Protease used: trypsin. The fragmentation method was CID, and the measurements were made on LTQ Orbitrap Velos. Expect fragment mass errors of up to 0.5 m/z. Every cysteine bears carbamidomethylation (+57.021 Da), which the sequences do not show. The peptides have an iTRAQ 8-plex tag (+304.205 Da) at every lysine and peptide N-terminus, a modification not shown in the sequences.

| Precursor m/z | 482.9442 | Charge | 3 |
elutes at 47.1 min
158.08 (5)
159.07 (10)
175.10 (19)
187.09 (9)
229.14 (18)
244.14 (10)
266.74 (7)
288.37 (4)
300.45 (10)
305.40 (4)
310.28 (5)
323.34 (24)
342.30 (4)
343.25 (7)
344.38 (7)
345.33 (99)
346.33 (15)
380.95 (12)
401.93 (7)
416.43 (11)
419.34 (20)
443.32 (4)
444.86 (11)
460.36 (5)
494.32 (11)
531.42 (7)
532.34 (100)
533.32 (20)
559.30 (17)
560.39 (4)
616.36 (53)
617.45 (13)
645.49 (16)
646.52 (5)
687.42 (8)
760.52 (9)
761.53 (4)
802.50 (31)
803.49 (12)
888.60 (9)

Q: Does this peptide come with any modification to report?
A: No, nothing to report.

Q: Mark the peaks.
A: 175.10 -> y1; 288.37 -> y2; 345.33 -> y3; 460.36 -> y4; 559.30 -> y5; 616.36 -> y6; 687.42 -> y7; 344.38 -> y7^2+; 802.50 -> y8; 401.93 -> y8^2+; 419.34 -> b1; 532.34 -> b2; 266.74 -> b2^2+; 645.49 -> b3; 323.34 -> b3^2+; 760.52 -> b4; 380.95 -> b4^2+; 416.43 -> b5^2+; 888.60 -> b6; 444.86 -> b6^2+; 494.32 -> b7^2+; 158.08 -> y1-NH3; 443.32 -> y4-NH3; 533.32 -> b2 isotope; 560.39 -> y5 isotope; 646.52 -> b3 isotope; 761.53 -> b4 isotope; 803.49 -> y8 isotope

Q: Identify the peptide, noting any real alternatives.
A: NLIDAGVDGLR
ID confidence: 99%